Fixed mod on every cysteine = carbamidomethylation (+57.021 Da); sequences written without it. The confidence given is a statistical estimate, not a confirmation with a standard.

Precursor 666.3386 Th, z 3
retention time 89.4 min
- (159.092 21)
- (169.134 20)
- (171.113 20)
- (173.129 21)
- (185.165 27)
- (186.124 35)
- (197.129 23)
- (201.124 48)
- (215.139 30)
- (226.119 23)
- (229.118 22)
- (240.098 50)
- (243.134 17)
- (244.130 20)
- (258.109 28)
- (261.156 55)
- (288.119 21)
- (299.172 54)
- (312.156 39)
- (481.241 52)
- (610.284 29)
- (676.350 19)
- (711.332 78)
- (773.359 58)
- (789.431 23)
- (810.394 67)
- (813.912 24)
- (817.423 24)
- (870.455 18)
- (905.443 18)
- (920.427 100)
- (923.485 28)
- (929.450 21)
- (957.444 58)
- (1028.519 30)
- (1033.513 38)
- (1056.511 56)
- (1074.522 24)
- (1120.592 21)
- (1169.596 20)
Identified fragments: 711.332 = y6, 810.394 = y7, 957.444 = b8-H2O, 1056.511 = b9-H2O, 261.156 = y2, 481.241 = y4, 240.098 = b2-H2O, 201.124 = int. VT, 610.284 = y5, 258.109 = b2, 923.485 = y8, 813.912 = y14^2, 1074.522 = b9, 229.118 = int. LN(deam), 173.129 = int. VT-CO, 288.119 = int. TEG, 1169.596 = b10-H2O, 244.130 = y2-NH3, 870.455 = y15^2
Peptide call: EQLN(deam)GREFVIVTEGYNK - high
Calculated monoisotopic mass: 1995.9902 Da; Error: +1.9 ppm; Cleavages seen: 8 of 16; Source protein: META domain protein (HMPREF0397_1592, D5REF7); Protein positions: 46-62; Protein's organism: Fusobacterium nucleatum; Observed mass: 1995.994 Da; Order not fixed by the main ion series: E1-Q2, N4-V9, G14-Y15, N16-K17

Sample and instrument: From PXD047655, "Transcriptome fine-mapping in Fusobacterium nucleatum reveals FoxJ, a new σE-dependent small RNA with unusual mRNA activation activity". The sample originates from Fusobacterium nucleatum subsp. nucleatum ATCC 23726. Recorded for this sample: strain: ATCC 23726; material: cells; genome: NZ_CP028109.1. The sample was digested using trypsin. Note that the data were acquired on Orbitrap Fusion with HCD fragmentation.